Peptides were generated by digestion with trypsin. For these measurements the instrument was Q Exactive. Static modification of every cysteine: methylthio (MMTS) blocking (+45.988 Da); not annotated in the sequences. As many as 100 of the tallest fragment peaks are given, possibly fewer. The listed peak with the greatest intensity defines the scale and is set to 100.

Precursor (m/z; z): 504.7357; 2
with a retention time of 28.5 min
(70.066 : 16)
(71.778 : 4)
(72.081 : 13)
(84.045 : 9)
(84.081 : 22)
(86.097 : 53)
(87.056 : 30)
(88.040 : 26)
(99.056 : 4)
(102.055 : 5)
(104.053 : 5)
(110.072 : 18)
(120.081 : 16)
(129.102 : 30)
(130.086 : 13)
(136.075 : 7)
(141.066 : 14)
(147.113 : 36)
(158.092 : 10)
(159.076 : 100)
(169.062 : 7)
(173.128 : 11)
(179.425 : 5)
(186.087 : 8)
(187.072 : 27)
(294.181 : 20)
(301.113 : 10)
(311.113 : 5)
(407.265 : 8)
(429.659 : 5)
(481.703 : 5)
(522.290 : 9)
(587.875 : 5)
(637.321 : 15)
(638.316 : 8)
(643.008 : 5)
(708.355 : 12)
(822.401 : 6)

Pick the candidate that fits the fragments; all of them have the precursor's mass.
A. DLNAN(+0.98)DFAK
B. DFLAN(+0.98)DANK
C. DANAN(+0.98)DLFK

Final answer: C, DANAN(+0.98)DLFK. Matched b and y fragment ions: 1 for A, 1 for B and 9 for C.

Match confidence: 0.99
Matched peaks:
imm. K-NH3	84.08
imm. L/I	86.10
imm. N	87.06
a1	88.04
imm. F	120.08
y1-H2O	129.10
y1-NH3	130.09
y1	147.11
AN-CO internal	158.09
a2	159.08
b2-H2O	169.06
AN internal	186.09
b2	187.07
y2	294.18
b3	301.11
y3	407.27
y4	522.29
y5	637.32
y6	708.36
y7	822.40